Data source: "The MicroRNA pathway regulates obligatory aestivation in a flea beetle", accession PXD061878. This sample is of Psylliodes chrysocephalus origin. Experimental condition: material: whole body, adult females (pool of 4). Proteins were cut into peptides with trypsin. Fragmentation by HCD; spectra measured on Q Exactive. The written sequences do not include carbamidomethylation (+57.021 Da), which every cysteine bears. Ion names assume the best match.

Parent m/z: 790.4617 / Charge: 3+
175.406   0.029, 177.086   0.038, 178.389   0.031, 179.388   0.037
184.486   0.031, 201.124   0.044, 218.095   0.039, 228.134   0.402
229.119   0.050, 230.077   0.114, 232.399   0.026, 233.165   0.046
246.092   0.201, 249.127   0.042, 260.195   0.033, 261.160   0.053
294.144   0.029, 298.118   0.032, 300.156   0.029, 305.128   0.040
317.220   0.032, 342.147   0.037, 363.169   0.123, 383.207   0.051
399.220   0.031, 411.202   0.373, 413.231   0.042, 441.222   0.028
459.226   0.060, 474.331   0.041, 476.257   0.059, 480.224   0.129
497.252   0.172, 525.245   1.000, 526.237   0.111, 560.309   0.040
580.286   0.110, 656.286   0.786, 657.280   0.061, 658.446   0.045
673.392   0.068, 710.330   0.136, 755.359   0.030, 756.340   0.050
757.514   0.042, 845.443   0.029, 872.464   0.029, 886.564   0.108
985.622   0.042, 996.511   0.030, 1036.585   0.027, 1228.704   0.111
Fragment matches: {"y12": 1228.70, "y8": 886.56, "b6": 673.39, "b2": 261.16, "a2": 233.17, "y6": 658.45, "y7": 757.51, "y9": 985.62, "y4": 474.33, "b5": 560.31, "y2": 260.20}
Leading candidate: IFLDALLQAGVGDAVEVAITLLK - 0.90
Mods: none
Monoisotopic mass: 2368.3617 Da
Precursor mass error: +0.6 ppm
Intensity explained: 12%
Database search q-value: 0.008
Neutral mass: 2368.363 Da
Order not shown by the fragments: I1-F2, L3-A5, L7-V11, G12-A14, A18-I19, T20-L21, L22-K23